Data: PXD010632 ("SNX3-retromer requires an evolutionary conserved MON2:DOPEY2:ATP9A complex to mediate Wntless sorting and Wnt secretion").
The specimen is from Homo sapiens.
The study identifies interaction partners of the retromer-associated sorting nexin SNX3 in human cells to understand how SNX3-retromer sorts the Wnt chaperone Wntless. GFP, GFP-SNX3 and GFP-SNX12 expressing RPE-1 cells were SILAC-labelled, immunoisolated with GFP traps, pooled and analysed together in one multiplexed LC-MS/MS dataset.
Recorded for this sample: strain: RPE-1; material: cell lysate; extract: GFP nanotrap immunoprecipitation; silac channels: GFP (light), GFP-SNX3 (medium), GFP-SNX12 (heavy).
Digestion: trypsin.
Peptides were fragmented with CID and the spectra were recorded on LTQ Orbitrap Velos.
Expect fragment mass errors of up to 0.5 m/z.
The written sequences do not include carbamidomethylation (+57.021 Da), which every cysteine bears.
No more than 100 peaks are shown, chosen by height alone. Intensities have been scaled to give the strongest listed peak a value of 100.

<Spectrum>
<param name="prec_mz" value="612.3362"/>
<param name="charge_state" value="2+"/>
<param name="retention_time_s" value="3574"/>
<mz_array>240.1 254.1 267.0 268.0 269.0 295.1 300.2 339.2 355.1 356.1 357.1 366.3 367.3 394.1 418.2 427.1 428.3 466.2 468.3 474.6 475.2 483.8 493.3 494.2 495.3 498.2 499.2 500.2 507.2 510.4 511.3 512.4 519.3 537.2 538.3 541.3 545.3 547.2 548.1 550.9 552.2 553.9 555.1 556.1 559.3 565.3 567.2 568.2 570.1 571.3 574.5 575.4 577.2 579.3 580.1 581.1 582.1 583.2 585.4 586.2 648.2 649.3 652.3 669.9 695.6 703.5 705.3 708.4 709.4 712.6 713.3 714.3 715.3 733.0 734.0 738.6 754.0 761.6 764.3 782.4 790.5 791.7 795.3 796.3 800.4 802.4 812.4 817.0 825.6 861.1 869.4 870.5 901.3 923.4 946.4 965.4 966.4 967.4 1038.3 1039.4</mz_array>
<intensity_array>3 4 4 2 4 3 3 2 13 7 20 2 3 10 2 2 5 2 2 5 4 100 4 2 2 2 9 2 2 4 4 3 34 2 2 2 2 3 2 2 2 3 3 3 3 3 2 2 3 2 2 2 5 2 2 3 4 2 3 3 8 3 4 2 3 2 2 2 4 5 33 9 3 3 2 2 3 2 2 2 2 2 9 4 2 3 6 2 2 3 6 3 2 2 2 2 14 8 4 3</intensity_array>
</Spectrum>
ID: VSAPGVLTAQDR[+10.0083]
Probability correct: 0.99
Modifications: a heavy SILAC label on R12
Formula: C45[13C]6H88N12[15N]4O18
Calculated mass: 1222.6545 Da
Precursor error: +2.7 ppm
Bonds covered: 8 of 11
Protein: 182 kDa tankyrase-1-binding protein (TNKS1BP1, Q9C0C2)
Position in protein: 812-823
Species: Homo sapiens
Observed mass: 1222.658 Da
Residues whose order the peaks leave open: V1-S2, L7-T8, D11-R12
What each peak is: 240.1 (b3-H2O); 300.2 (y2); 355.1 (b4); 357.1 (y6 2+); 394.1 (b5-H2O); 428.3 (y3); 483.8 (y9 2+); 493.3 (b6-H2O); 499.2 (y4); 500.2 (y4 isotope); 519.3 (y10 2+); 713.3 (y6); 714.3 (y6 isotope); 795.3 (y7-NH3); 812.4 (y7); 869.4 (y8); 870.5 (y8 isotope); 966.4 (y9); 967.4 (y9 isotope)